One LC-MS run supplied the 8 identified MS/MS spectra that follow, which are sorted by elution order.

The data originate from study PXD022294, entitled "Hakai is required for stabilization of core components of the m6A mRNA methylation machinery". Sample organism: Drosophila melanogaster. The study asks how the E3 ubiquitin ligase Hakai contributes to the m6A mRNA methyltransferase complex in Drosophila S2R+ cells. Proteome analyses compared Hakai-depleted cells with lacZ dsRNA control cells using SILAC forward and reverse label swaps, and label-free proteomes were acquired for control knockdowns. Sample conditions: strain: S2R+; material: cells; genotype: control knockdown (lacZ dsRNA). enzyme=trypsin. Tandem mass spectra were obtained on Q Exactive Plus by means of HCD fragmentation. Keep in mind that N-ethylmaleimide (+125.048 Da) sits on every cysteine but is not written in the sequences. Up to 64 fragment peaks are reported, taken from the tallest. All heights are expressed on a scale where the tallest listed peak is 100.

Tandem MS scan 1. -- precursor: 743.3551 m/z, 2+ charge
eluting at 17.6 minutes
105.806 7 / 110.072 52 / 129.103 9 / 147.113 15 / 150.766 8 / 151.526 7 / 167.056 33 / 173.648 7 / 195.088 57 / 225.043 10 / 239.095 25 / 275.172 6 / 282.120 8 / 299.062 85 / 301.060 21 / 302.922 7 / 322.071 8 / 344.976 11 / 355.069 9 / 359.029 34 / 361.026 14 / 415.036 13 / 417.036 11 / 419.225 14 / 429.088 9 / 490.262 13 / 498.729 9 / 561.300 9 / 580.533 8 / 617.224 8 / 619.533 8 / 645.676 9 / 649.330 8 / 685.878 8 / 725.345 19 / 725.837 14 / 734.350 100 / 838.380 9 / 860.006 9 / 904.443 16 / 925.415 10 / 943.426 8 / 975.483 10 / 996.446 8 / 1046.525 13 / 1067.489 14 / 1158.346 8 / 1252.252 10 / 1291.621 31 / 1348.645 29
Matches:
1) HGSGTAANAASAAGSQK | 99%
Formula: C58H96N22O24; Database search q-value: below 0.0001; Precursor neutral mass: 1484.696 Da; Stretches of unproven order: G4-T5, N8-A10, G14-S15
Interpreted peaks: 147.113 -> y1 | 275.172 -> y2 | 419.225 -> y4 | 490.262 -> y5 | 561.300 -> y6 | 904.443 -> y10 | 975.483 -> y11 | 1046.525 -> y12 | 1291.621 -> y15 | 1348.645 -> y16 | 195.088 -> b2 | 282.120 -> b3 | 838.380 -> b10 | 925.415 -> b11 | 996.446 -> b12 | 498.729 -> b12++ | 1067.489 -> b13 | 129.103 -> y1-H2O | 734.350 -> parent-H2O++ | 110.072 -> H immonium

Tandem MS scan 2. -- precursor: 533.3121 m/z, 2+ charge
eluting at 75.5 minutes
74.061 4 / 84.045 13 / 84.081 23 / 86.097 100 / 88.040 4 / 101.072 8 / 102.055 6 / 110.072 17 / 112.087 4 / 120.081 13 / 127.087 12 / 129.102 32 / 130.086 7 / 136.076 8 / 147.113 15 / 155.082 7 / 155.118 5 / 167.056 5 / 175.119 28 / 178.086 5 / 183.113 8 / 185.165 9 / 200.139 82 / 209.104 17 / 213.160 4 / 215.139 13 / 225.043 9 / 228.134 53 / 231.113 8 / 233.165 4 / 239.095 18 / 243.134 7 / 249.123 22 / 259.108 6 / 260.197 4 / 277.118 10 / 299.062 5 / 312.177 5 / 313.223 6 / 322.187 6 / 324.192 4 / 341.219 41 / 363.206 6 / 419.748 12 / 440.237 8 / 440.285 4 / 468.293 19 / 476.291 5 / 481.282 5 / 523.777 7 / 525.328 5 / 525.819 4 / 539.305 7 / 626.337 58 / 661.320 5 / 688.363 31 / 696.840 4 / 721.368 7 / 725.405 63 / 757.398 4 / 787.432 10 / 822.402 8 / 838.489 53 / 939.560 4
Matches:
1) NLLVSVQHR | 99%
Formula: C46H80N16O13; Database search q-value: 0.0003; Precursor neutral mass: 1064.610 Da; Stretches of unproven order: none
Interpreted peaks: 175.119 -> y1 | 312.177 -> y2 | 440.237 -> y3 | 539.305 -> y4 | 626.337 -> y5 | 725.405 -> y6 | 363.206 -> y6++ | 838.489 -> y7 | 419.748 -> y7++ | 476.291 -> y8++ | 228.134 -> b2 | 341.219 -> b3 | 440.285 -> b4 | 324.192 -> b3-NH3 | 200.139 -> a2 | 313.223 -> a3 | 185.165 -> int LV-CO | 213.160 -> int LV | 84.045 -> Q-NH3 immonium | 86.097 -> L/I immonium | 101.072 -> Q immonium | 110.072 -> H immonium | 112.087 -> R-NH3 immonium

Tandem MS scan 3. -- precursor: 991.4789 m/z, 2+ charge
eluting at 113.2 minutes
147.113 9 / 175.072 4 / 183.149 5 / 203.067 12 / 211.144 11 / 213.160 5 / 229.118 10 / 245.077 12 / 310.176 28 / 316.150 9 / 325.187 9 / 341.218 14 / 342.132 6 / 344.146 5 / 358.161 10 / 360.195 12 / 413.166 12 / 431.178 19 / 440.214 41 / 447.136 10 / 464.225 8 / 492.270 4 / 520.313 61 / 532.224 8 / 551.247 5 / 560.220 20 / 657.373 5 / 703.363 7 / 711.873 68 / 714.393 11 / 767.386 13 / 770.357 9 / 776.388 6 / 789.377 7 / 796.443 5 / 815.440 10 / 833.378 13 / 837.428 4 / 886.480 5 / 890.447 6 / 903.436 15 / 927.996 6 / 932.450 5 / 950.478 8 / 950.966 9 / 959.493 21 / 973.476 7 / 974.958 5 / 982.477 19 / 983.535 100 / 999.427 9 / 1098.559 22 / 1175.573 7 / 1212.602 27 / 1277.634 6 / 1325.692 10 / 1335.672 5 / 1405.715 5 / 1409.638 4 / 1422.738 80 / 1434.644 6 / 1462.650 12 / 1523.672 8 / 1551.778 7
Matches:
1) SDLDEPLNDPATGHPIYK | 99%
Formula: C87H132N22O31; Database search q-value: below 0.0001; Precursor neutral mass: 1980.943 Da; Stretches of unproven order: S1-D2, P15-I16
Interpreted peaks: 147.113 -> y1 | 310.176 -> y2 | 520.313 -> y4 | 657.373 -> y5 | 714.393 -> y6 | 815.440 -> y7 | 886.480 -> y8 | 983.535 -> y9 | 492.270 -> y9++ | 1098.559 -> y10 | 1212.602 -> y11 | 1325.692 -> y12 | 1422.738 -> y13 | 711.873 -> y13++ | 1551.778 -> y14 | 776.388 -> y14++ | 890.447 -> y16++ | 203.067 -> b2 | 316.150 -> b3 | 431.178 -> b4 | 560.220 -> b5 | 770.357 -> b7 | 999.427 -> b9 | 1462.650 -> b14 | 1405.715 -> y13-NH3 | 703.363 -> y13-NH3++ | 767.386 -> y14-H2O++ | 413.166 -> b4-H2O | 175.072 -> a2 | 532.224 -> a5 | 1434.644 -> a14 | 982.477 -> parent-H2O++ | 183.149 -> int PL-CO | 211.144 -> int PL | 229.118 -> int DL | 245.077 -> int DE | 325.187 -> int PLN | 342.132 -> int DEP | 344.146 -> int DLD | 358.161 -> int LDE | 440.214 -> int PLND | 464.225 -> int PATGH

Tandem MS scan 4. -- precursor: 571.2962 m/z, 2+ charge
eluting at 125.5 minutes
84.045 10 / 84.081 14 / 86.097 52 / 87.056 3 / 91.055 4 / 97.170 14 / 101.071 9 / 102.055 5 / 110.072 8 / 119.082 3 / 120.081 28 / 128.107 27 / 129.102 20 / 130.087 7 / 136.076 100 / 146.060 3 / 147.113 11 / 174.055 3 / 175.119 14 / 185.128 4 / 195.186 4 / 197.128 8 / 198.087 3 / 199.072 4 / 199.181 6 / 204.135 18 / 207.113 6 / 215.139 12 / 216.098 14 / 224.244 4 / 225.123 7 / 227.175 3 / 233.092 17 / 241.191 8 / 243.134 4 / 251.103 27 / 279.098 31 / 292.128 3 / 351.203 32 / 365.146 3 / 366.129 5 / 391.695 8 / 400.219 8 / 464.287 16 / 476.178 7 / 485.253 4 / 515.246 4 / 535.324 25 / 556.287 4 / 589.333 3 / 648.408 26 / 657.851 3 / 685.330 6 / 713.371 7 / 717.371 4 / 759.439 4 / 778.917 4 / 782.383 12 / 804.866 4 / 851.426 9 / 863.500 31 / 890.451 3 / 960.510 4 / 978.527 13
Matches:
1) YDSQIAIFGK | 99%
Formula: C53H80N12O16; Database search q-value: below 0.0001; Precursor neutral mass: 1140.578 Da; Stretches of unproven order: none
Interpreted peaks: 147.113 -> y1 | 204.135 -> y2 | 351.203 -> y3 | 464.287 -> y4 | 535.324 -> y5 | 648.408 -> y6 | 863.500 -> y8 | 978.527 -> y9 | 279.098 -> b2 | 366.129 -> b3 | 129.102 -> y1-H2O | 130.087 -> y1-NH3 | 759.439 -> y7-NH3 | 960.510 -> y9-H2O | 476.178 -> b4-H2O | 251.103 -> a2 | 185.128 -> int IA | 198.087 -> int SQ-H2O | 216.098 -> int SQ | 400.219 -> int SQIA | 84.045 -> Q-NH3 immonium | 84.081 -> K-NH3 immonium | 86.097 -> L/I immonium | 101.071 -> Q immonium | 120.081 -> F immonium | 136.076 -> Y immonium
Probable second peptide in the scan: EIDPEAFYR, 2+, precursor 570.27. Ions: 175.119 -> y1 | 243.134 -> b2 | 485.253 -> y3 | 556.287 -> y4 | 685.330 -> y5 | 782.383 -> y6

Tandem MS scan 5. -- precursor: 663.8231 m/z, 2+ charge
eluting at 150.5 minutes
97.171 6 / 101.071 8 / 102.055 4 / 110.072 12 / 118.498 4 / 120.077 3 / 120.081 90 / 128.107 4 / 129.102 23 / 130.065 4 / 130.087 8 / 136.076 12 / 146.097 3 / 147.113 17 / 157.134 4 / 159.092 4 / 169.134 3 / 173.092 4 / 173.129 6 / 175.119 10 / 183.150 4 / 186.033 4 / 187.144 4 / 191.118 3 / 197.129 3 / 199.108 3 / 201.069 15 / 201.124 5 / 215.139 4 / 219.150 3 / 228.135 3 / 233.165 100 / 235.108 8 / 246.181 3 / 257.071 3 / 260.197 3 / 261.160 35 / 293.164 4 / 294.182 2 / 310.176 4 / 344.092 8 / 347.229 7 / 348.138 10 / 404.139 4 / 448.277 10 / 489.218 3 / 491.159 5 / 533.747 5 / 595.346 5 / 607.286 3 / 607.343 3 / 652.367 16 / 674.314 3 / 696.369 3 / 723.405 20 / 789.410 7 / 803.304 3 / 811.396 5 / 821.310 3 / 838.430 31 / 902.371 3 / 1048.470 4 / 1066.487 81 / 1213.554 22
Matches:
1) IFCDAGFTTVK | 99%
Formula: C61H91N13O18S; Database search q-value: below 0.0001; Precursor neutral mass: 1325.632 Da; Stretches of unproven order: none
Interpreted peaks: 147.113 -> y1 | 246.181 -> y2 | 347.229 -> y3 | 448.277 -> y4 | 595.346 -> y5 | 652.367 -> y6 | 723.405 -> y7 | 838.430 -> y8 | 1066.487 -> y9 | 533.747 -> y9++ | 1213.554 -> y10 | 607.286 -> y10++ | 261.160 -> b2 | 489.218 -> b3 | 129.102 -> y1-H2O | 130.087 -> y1-NH3 | 1048.470 -> y9-H2O | 233.165 -> a2 | 173.129 -> int TV-CO | 201.124 -> int TV | 344.092 -> int CD | 491.159 -> int FCD | 120.081 -> F immonium

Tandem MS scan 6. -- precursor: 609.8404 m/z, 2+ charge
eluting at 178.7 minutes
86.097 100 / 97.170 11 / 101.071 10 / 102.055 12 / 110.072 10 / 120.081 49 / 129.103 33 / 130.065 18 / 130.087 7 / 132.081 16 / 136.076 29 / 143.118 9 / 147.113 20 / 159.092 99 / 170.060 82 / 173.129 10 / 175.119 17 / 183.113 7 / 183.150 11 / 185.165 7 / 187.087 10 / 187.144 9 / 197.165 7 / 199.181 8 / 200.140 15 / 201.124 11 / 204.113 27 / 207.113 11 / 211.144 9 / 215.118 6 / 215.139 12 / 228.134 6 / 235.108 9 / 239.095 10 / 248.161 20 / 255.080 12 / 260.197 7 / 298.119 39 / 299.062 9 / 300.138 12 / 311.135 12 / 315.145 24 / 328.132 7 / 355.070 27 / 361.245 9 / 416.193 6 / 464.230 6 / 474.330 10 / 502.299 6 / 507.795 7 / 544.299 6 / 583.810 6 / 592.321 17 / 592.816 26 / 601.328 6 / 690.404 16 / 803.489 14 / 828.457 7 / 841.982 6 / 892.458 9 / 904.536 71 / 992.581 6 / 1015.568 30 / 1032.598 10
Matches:
1) WQTLTDLLTK | 99%
Formula: C56H91N13O17; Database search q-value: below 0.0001; Precursor neutral mass: 1217.666 Da; Stretches of unproven order: T5-D6
Interpreted peaks: 147.113 -> y1 | 248.161 -> y2 | 361.245 -> y3 | 474.330 -> y4 | 690.404 -> y6 | 803.489 -> y7 | 904.536 -> y8 | 1032.598 -> y9 | 315.145 -> b2 | 416.193 -> b3 | 129.103 -> y1-H2O | 130.087 -> y1-NH3 | 1015.568 -> y9-NH3 | 507.795 -> y9-H2O++ | 298.119 -> b2-NH3 | 601.328 -> parent-NH3++ | 187.144 -> int TL-CO | 215.139 -> int TL | 86.097 -> L/I immonium | 101.071 -> Q immonium | 159.092 -> W immonium

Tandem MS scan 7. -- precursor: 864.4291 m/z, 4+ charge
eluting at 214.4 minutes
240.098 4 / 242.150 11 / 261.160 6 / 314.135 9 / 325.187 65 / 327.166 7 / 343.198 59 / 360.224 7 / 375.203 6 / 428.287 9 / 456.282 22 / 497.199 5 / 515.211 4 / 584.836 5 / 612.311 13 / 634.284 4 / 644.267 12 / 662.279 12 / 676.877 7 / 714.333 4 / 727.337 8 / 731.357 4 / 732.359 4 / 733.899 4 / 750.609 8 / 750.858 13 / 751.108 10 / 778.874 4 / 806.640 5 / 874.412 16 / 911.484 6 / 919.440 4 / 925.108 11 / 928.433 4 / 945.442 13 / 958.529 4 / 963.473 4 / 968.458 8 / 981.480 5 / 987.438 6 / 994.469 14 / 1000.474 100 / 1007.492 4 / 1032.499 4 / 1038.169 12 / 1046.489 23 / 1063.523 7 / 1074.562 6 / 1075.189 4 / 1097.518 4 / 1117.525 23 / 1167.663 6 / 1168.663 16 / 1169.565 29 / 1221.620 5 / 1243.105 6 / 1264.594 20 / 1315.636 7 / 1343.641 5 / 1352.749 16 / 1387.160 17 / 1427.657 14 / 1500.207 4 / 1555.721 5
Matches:
1) ITQLPESGGSFPDLSKELQYFATAFDHDAAAK | 99%
Formula: C156H232N38O51; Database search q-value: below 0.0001; Precursor neutral mass: 3453.687 Da; Stretches of unproven order: I1-Q3, P5-E6, G8-S10, F11-D13, L14-S15, K16-L18, H27-D28, A29-K32
Interpreted peaks: 360.224 -> y4 | 612.311 -> y6 | 727.337 -> y7 | 874.412 -> y8 | 945.442 -> y9 | 1046.489 -> y10 | 1117.525 -> y11 | 1264.594 -> y12 | 1427.657 -> y13 | 714.333 -> y13++ | 1555.721 -> y14 | 963.473 -> y17++ | 1063.523 -> y19++ | 1243.105 -> y22++ | 1343.641 -> y25++ | 1387.160 -> y26++ | 925.108 -> y26+++ | 1500.207 -> y28++ | 1000.474 -> y28+++ | 1038.169 -> y29+++ | 778.874 -> y29++++ | 343.198 -> b3 | 456.282 -> b4 | 1032.499 -> b28+++ | 325.187 -> b3-H2O | 428.287 -> a4 | 242.150 -> int QL | 314.135 -> int PES | 515.211 -> int PESGGS

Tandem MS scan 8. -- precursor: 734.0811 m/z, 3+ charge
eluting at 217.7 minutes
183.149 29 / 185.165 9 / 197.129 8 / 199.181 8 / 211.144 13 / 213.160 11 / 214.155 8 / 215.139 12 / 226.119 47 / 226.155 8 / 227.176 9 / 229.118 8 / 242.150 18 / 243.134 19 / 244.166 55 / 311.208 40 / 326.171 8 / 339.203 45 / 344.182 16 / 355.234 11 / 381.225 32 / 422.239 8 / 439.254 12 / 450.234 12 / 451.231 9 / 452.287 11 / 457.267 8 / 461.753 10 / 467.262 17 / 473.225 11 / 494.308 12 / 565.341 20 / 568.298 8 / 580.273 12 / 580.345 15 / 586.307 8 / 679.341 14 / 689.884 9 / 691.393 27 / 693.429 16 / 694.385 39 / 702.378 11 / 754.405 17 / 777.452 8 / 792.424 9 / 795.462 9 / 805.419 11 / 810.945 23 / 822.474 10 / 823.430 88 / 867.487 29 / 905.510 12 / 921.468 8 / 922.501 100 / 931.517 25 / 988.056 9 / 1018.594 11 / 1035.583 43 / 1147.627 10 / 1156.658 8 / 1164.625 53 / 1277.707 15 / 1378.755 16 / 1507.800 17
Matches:
1) AGPLQLIETIEIVEEALHPK | 99%
Formula: C100H166N24O31; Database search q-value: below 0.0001; Precursor neutral mass: 2199.221 Da; Stretches of unproven order: A1-G2, P19-K20
Interpreted peaks: 244.166 -> y2 | 381.225 -> y3 | 494.308 -> y4 | 565.341 -> y5 | 694.385 -> y6 | 823.430 -> y7 | 922.501 -> y8 | 461.753 -> y8++ | 1035.583 -> y9 | 1164.625 -> y10 | 1277.707 -> y11 | 1378.755 -> y12 | 689.884 -> y12++ | 1507.800 -> y13 | 754.405 -> y13++ | 810.945 -> y14++ | 867.487 -> y15++ | 931.517 -> y16++ | 988.056 -> y17++ | 691.393 -> y18+++ | 226.119 -> b3 | 339.203 -> b4 | 467.262 -> b5 | 580.345 -> b6 | 693.429 -> b7 | 822.474 -> b8 | 226.155 -> y2-H2O | 805.419 -> y7-H2O | 450.234 -> b5-NH3 | 905.510 -> b9-H2O | 1018.594 -> b10-H2O | 1147.627 -> b11-H2O | 311.208 -> a4 | 183.149 -> int PL-CO | 185.165 -> int IV-CO | 197.129 -> int TI-H2O | 199.181 -> int LI-CO | 211.144 -> int PL | 213.160 -> int IV | 214.155 -> int LQ-CO | 215.139 -> int TI | 227.176 -> int LI | 229.118 -> int VE | 242.150 -> int LQ | 243.134 -> int IE | 326.171 -> int IET-H2O | 344.182 -> int IET | 355.234 -> int LQL | 451.231 -> int EALH | 452.287 -> int PLQL | 457.267 -> int LIET | 473.225 -> int ETIE